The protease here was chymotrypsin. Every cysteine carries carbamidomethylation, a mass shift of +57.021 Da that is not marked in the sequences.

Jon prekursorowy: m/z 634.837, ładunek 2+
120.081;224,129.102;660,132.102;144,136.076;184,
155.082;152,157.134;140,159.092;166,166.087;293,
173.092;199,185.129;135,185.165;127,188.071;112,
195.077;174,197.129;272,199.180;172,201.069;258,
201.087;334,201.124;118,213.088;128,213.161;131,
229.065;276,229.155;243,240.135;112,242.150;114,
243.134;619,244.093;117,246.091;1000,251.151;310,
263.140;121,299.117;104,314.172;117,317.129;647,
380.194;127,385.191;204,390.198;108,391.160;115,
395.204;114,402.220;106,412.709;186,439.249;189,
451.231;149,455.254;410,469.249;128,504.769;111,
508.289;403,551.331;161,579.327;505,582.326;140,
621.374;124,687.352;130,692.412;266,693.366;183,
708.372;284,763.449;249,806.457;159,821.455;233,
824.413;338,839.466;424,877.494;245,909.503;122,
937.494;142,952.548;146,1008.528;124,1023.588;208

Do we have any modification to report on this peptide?
The answer is no.

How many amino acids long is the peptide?
Peptide length = 11 residues.

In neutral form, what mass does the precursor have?
1267.659 Da, the result of (m/z minus 1.00728) times 2.

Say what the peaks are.
y1 +L = 132.10, y5 = 582.33, y7 +KE = 839.47, y8 +I = 952.55, y9 +A = 1023.59, b2 +MN = 246.09, b3 +A = 317.13, b6 +IKE = 687.35, b7 +H = 824.41, b7^2 = 412.71, b8 +L = 937.49, b8^2 = 469.25, b9 +A = 1008.53, b9^2 = 504.77, y2-H2O = 243.13, y3-H2O = 314.17, y7-H2O = 821.46, b2-NH3 = 229.07, b3-H2O = 299.12, a8 = 909.50, internal-EHL = 380.19, internal-KEH = 395.20, internal-EHLA = 451.23, internal-IKEH = 508.29

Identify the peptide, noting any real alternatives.
MNAIKEHLAEL (prob. 99%)

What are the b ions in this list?
b2, b3, b6, b7, b8 and b9.